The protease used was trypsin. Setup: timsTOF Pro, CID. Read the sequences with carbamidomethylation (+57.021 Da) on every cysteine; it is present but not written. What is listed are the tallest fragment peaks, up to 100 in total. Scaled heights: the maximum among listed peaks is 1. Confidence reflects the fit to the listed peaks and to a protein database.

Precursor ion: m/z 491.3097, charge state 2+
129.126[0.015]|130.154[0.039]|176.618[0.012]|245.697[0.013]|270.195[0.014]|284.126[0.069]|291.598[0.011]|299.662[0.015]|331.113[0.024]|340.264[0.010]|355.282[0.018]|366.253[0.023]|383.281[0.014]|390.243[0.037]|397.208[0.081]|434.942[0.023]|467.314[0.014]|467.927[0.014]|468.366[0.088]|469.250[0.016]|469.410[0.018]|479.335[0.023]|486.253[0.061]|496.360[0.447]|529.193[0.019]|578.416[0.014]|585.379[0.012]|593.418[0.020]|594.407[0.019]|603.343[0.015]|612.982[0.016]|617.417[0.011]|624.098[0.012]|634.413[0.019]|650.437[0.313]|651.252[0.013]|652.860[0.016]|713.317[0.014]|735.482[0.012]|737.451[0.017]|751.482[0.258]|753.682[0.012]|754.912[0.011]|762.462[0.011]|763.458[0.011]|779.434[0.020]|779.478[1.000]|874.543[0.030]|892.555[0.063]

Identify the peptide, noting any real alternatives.
LRILPEAVA [very likely, 95%]

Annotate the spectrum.
486.253 y5, 270.195 b2, 383.281 b3, 496.360 b4, 593.418 b5, 892.555 b8, 366.253 b3-NH3, 479.335 b4-NH3, 874.543 b8-H2O, 355.282 a3, 468.366 a4, 397.208 int(PEAV)